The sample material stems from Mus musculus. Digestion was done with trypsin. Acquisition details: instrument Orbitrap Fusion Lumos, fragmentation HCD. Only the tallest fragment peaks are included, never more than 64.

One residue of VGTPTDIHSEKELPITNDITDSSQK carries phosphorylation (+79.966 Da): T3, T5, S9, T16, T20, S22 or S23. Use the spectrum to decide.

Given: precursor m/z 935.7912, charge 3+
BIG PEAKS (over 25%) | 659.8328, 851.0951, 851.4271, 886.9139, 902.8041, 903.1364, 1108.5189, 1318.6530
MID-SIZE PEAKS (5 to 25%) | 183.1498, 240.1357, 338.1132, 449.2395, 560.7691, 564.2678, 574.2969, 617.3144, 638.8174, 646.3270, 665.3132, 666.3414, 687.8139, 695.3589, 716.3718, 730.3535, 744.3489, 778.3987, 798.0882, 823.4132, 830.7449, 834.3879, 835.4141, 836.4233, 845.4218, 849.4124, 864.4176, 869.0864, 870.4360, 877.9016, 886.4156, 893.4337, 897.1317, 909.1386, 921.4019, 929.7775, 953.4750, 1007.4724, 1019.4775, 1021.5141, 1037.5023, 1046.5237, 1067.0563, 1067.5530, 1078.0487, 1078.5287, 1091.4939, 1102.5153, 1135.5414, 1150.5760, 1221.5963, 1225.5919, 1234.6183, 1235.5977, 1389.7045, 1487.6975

Fits T3, not T5: b3 at 338.1132 and y22++ at 1234.6183. The ions b3 at 338.1132, y18++ at 1021.5141 and y22++ at 1234.6183 fit T3 and not S9. The site that agrees with y12++ at 659.8328, y10 at 1108.5189 and y12 at 1318.6530 is T3 and not T16. The modification is placed on T3, which gives VGT[Phospho]PTDIHSEKELPITNDITDSSQK.

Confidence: 90%
Ions assigned: b3-H3PO4 = 240.1357; b3 = 338.1132; y4 = 449.2395; y5 = 564.2678; b11-H3PO4++ = 574.2969; b12-H3PO4++ = 638.8174; y12++ = 659.8328; y6 = 665.3132; b7-H3PO4 = 666.3414; b12++ = 687.8139; b13-H3PO4++ = 695.3589; y13++ = 716.3718; b13++ = 744.3489; y7 = 778.3987; y22+++ = 823.4132; y15-NH3++ = 836.4233; b15++ = 849.4124; y8 = 893.4337; parent-H3PO4+++ = 903.1364; parent-H2O+++ = 929.7775; y9 = 1007.4724; b10-H3PO4 = 1019.4775; y18++ = 1021.5141; y19++ = 1078.0487; y10-NH3 = 1091.4939; y10 = 1108.5189; y11 = 1221.5963; y22-H2O++ = 1225.5919; y22++ = 1234.6183; y12 = 1318.6530; b13-H3PO4 = 1389.7045; b13 = 1487.6975